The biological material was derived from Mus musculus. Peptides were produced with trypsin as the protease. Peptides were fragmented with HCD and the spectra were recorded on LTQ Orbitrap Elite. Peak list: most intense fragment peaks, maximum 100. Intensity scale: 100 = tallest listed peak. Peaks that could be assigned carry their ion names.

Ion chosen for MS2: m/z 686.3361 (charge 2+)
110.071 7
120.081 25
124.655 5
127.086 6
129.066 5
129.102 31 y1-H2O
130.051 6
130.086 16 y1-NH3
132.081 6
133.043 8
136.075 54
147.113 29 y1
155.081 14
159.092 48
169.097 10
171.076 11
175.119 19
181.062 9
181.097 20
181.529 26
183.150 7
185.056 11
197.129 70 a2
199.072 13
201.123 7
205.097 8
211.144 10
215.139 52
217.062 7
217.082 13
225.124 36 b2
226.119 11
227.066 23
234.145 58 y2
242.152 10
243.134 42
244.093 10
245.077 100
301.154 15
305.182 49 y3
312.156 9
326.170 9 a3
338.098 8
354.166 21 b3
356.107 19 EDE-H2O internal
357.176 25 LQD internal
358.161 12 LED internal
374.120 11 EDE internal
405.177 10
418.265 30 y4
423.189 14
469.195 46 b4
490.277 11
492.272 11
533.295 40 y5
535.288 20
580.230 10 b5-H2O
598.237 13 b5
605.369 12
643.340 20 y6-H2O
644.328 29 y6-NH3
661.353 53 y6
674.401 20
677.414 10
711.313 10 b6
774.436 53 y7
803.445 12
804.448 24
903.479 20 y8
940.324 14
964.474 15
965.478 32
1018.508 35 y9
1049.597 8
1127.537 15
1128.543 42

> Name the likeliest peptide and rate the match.
1) (-17.03)-QLEDELQDLASK | 99%

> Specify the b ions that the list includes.
b2, b3, b4, b5 and b6.

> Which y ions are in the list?
y1, y2, y3, y4, y5, y6, y7, y8 and y9.